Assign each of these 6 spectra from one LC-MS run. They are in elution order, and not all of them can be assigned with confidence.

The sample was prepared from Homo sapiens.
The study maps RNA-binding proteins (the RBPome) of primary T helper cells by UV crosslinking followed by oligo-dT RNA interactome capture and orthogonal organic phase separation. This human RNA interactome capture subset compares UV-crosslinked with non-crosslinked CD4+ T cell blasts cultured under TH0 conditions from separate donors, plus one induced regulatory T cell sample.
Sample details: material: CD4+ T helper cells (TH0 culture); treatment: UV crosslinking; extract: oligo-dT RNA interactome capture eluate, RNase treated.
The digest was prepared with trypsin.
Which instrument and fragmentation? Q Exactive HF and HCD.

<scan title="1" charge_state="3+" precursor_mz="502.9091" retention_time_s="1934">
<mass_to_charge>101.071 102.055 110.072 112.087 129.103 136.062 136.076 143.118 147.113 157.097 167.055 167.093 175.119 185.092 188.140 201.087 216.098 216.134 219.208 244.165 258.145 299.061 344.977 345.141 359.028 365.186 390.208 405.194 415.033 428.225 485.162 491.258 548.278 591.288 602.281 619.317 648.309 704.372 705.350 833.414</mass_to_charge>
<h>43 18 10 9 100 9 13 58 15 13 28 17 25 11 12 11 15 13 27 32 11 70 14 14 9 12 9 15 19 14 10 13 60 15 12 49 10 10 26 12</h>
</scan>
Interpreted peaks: y1 at 175.12 | y3 at 390.21 | y4 at 491.26 | y5 at 548.28 | y6 at 619.32 | b3 at 345.14 | y7-18(2+) at 365.19 | a1 at 101.07 | int GGT at 216.10 | Imm-R-17 at 112.09
Rank 1: [Carbamidomethyl]-ATDLGGTSQAGTSQR [0.30]; alternatively ATD[Carbamidomethyl]LGGTSQAGTSQR [0.10]; alternatively other [0.60]
Same sequence; the site is what is uncertain.

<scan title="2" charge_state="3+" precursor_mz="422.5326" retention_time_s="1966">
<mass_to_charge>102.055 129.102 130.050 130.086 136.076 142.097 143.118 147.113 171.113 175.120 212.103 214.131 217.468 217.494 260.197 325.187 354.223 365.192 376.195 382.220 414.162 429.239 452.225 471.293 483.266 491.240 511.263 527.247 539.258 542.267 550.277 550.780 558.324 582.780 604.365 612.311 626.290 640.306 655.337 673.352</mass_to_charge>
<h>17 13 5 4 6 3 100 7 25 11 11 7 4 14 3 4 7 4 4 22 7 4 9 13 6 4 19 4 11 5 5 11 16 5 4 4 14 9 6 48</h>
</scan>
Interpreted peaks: y1 at 175.12 | y2 at 365.19 | y3 at 452.23 | y4 at 539.26 | y5 at 626.29 | b2 at 214.13 | b4 at 382.22 | b5 at 511.26 | b6 at 640.31 | a4 at 354.22 | a5 at 483.27 | a6 at 612.31 | Imm-E at 102.06
Rank 1: RGPAEESSSW[Trp->Kynurenin]R [0.90]

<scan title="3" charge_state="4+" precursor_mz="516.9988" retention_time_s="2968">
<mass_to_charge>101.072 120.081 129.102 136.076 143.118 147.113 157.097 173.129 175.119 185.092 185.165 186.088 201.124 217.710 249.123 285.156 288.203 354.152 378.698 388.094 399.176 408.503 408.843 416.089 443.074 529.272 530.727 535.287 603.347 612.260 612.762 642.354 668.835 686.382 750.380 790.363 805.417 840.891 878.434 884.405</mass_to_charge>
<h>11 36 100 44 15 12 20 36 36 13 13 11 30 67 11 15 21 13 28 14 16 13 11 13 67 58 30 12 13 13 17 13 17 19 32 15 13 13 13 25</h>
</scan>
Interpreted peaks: y1 at 175.12 | y4 at 529.27 | y5 at 642.35 | y6 at 805.42 | y13(2+) at 790.36 | y14(2+) at 840.89 | y15(2+) at 884.41 | b2 at 201.12 | a2 at 173.13 | Imm-Q at 101.07 | Imm-Y at 136.08
Rank 1: LSPSTSGPHSH[Carbamidomethyl]DYLPQER [0.15]; alternatively LSPSTSGPH[Carbamidomethyl]SHDYLPQER [0.15]; alternatively LSPSTSGPHSHD[Carbamidomethyl]YLPQER [0.05]; alternatively other [0.65]
Same sequence; the site is what is uncertain.

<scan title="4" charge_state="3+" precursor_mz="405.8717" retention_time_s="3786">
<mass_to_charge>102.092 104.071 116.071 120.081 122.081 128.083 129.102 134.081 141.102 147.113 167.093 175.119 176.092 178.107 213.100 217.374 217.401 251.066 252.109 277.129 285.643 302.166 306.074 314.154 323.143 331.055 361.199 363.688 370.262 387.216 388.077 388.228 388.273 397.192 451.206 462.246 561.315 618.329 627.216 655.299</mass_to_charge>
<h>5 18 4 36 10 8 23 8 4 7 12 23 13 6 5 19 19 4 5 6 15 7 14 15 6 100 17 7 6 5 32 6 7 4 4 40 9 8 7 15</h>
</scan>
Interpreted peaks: y1 at 175.12 | y2 at 361.20 | y3 at 462.25 | y4 at 561.32 | y5 at 618.33 | b3 at 323.14 | b4 at 451.21 | b6 at 655.30 | Imm-F at 120.08
Rank 1: AGH[Carbamidomethyl]QFGVTWR [0.45]; alternatively [Carbamidomethyl]-AGHQFGVTWR [0.30]; alternatively other [0.25]
Same sequence; the site is what is uncertain.

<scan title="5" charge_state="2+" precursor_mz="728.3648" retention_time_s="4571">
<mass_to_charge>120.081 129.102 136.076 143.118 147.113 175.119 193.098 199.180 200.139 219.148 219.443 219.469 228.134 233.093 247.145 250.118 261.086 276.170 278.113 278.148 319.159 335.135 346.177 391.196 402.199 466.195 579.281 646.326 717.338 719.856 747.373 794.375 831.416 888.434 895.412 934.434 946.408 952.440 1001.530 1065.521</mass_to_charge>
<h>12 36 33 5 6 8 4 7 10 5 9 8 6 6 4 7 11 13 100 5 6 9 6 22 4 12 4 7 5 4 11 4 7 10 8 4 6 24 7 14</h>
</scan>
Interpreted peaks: y1 at 147.11 | y2 at 319.16 | y3 at 466.20 | y4 at 579.28 | y6 at 794.38 | y7 at 895.41 | y8 at 952.44 | y9 at 1065.52 | b2 at 278.11 | b3 at 391.20 | y1-18 at 129.10 | y3-64 at 402.20 | y7-64 at 831.42 | y8-64 at 888.43 | y8-18 at 934.43 | y9-64 at 1001.53 | b2-17 at 261.09 | a2 at 250.12 | prec-17(2+) at 719.86 | int NI-28 at 200.14 | int NI at 228.13 | Imm-Y at 136.08
Rank 1: YNILGTNTIM[Oxidation]D[Carbamidomethyl]K [0.40]; alternatively other [0.60]

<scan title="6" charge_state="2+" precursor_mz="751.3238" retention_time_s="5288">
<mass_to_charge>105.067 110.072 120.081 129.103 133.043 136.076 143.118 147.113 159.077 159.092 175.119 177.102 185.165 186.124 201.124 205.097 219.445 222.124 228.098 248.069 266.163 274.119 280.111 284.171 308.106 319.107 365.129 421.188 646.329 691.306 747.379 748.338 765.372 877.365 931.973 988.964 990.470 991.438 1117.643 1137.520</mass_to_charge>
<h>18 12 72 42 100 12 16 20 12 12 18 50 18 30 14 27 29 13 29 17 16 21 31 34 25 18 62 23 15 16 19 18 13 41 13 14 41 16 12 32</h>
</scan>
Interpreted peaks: y1 at 147.11 | y2 at 284.17 | y5 at 691.31 | y6 at 877.37 | y8 at 1137.52 | b2 at 205.10 | b3 at 365.13 | y1-18 at 129.10 | y2-18 at 266.16 | a2 at 177.10 | int FC[Carbamidomethyl]-28 at 280.11 | int FC[Carbamidomethyl] at 308.11 | int C[Carbamidomethyl]FL at 421.19 | Imm-H at 110.07 | Imm-F at 120.08 | Imm-C(cam) at 133.04 | Imm-Y at 136.08
Rank 1: GFC[Carbamidomethyl]FLE[Carbamidomethyl]YEDHK [0.50]; alternatively GFC[Carbamidomethyl]FLEYE[Carbamidomethyl]DHK [0.10]; alternatively GFC[Carbamidomethyl]FLEYED[Carbamidomethyl]HK [0.10]; alternatively other [0.30]
Same sequence; the site is what is uncertain.